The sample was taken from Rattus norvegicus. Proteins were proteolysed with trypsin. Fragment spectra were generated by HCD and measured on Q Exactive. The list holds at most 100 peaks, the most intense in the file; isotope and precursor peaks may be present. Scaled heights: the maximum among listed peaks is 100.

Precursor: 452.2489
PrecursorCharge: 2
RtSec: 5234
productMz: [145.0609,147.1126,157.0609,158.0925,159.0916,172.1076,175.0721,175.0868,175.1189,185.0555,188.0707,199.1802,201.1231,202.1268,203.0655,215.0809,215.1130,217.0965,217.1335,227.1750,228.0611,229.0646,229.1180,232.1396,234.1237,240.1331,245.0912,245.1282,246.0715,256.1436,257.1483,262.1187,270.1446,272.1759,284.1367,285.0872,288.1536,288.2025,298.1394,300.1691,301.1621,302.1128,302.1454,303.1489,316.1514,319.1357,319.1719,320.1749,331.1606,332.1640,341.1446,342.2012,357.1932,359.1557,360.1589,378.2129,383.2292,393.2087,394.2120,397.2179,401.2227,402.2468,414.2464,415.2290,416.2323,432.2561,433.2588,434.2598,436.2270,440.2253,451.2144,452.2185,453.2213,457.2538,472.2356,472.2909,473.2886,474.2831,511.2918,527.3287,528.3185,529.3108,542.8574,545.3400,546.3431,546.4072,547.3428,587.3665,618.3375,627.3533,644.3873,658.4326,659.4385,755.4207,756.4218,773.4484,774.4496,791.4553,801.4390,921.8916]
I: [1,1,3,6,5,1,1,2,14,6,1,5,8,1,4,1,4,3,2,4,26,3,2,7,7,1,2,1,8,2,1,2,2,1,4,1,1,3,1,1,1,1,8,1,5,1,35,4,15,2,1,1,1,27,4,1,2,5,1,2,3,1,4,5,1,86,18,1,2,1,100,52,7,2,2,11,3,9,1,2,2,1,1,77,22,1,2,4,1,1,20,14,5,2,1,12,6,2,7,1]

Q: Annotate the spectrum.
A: y1 +R at 175.1189, y2 +G at 232.1396, y3 +S at 319.1719, y4 +L at 432.2561, y5 +L at 545.3400, y7 +DL at 773.4484, b2 +(+43.01)-SD at 246.0715, b3 +L at 359.1557, b4 +L at 472.2356, y1-NH3 at 158.0925, y2-NH3 at 215.1130, y3-H2O at 301.1621, y3-NH3 at 302.1454, y4-H2O at 414.2464, y4-NH3 at 415.2290, y5-H2O at 527.3287, y5-NH3 at 528.3185, b2-H2O at 228.0611, b3-H2O at 341.1446, a3 at 331.1606, int. SG at 145.0609, int. LL-CO at 199.1802, int. LS at 201.1231, int. LL at 227.1750, int. DL at 229.1180, int. DLL at 342.2012, int. LS isotope at 202.1268, b2-H2O isotope at 229.0646, y3-NH3 isotope at 303.1489, y3 isotope at 320.1749, a3 isotope at 332.1640, b3 isotope at 360.1589, y4-NH3 isotope at 416.2323, y4 isotope at 433.2588, y4 2nd isotope at 434.2598, y5 isotope at 546.3431, y5 2nd isotope at 547.3428, y7 isotope at 774.4496

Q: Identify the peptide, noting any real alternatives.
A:
1) (+43.01)-SDLLLSGR | very likely, 90%

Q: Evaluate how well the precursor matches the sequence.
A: The error is +1.2 ppm, given a calculated m/z of 452.2483.

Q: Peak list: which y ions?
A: y1, y2, y3, y4, y5 and y7.